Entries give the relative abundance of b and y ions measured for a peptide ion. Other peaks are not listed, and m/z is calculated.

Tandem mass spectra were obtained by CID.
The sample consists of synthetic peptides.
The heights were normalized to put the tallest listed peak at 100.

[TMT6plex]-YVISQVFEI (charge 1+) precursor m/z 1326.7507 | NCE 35
393.234 | 5 [b1+] / 492.302 | 16 [b2+] / 605.386 | 23 [b3+] / 692.418 | 13 [b4+] / 820.477 | 50 [b5+]
919.545 | 87 [b6+] / 1066.613 | 52 [b7+] / 1195.656 | 100 [b8+]

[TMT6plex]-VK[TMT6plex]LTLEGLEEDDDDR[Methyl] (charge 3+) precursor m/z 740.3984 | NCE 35
304.162 | 25 [y2+] / 329.239 | 4 [b1+] / 343.752 | 6 [b2++] / 400.294 | 4 [b3++] / 419.188 | 6 [y3+]
450.818 | 15 [b4++] / 507.360 | 13 [b5++] / 510.709 | 1 [y8++] / 534.215 | 8 [y4+] / 539.220 | 2 [y9++]
571.881 | 28 [b6++] / 600.392 | 26 [b7++] / 603.741 | 9 [y10++] / 649.242 | 6 [y5+] / 656.934 | 21 [b8++]
660.284 | 3 [y11++] / 686.497 | 4 [b2+] / 710.807 | 11 [y12++] / 721.455 | 38 [b9++] / 767.349 | 1 [y13++]
778.285 | 10 [y6+] / 785.976 | 12 [b10++] / 799.581 | 3 [b3+] / 843.490 | 28 [b11++] / 900.628 | 30 [b4+]
907.328 | 9 [y7+] / 945.978 | 5 [y14++] / 958.517 | 100 [b13++] / 1013.712 | 4 [b5+] / 1016.030 | 42 [b14++]
1020.412 | 3 [y8+] / 1077.433 | 13 [y9+] / 1142.755 | 4 [b6+] / 1199.776 | 1 [b7+] / 1206.476 | 4 [y10+]
1319.560 | 3 [y11+] / 1420.607 | 1 [y12+]

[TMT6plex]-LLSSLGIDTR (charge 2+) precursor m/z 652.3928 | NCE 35
276.167 | 65 [y2+] / 343.254 | 23 [b1+] / 391.194 | 3 [y3+] / 456.338 | 18 [b2+] / 504.278 | 1 [y4+]
543.370 | 9 [b3+] / 561.299 | 11 [y5+] / 630.402 | 27 [b4+] / 674.383 | 5 [y6+] / 743.486 | 14 [b5+]
761.415 | 8 [y7+] / 800.508 | 18 [b6+] / 848.447 | 25 [y8+] / 913.592 | 16 [b7+] / 961.531 | 32 [y9+]
1028.619 | 100 [b8+] / 1129.667 | 10 [b9+]